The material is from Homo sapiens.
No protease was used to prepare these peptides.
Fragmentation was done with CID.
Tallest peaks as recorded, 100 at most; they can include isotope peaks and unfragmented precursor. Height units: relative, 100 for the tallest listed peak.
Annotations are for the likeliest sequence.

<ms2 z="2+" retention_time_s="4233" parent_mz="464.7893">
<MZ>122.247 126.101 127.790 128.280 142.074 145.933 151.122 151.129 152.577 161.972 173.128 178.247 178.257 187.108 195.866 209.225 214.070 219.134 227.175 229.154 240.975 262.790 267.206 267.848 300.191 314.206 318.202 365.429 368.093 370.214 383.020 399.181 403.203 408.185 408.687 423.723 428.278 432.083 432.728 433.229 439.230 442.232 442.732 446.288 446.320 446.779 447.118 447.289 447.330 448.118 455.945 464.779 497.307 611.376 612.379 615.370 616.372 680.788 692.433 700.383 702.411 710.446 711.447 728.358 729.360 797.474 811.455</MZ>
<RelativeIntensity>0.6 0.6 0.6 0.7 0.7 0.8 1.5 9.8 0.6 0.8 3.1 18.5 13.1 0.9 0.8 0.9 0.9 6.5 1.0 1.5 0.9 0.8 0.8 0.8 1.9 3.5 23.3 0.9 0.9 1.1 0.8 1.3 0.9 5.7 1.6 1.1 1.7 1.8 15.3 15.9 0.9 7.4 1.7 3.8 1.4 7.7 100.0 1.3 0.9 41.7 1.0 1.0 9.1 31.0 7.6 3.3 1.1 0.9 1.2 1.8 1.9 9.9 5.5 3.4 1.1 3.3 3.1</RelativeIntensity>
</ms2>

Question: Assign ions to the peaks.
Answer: 219.13: y2 +SI, 318.20: y3 +V, 615.37: y6 +PTV, 702.41: y7 +S, 227.18: b2 +IL, 314.21: b3 +S, 611.38: b6 +PTV, 710.45: b7 +V, 797.47: b8 +S, 300.19: y3-18, 692.43: b7-18, 612.38: b6 isotope, 616.37: y6 isotope, 711.45: b7 isotope

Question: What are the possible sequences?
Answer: ILSPTVVSI
How sure: 0.99

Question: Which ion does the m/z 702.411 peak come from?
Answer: You are looking at y7 at m/z 702.411, which corresponds to the last 7 residues (SPTVVSI), charge 1+.

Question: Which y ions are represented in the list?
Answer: y2, y3, y6 and y7.

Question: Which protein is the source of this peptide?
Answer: Kinesin-like protein KIF11 (KIF11, P52732), residues 639 to 647.

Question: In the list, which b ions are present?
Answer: b2, b3, b6, b7 and b8.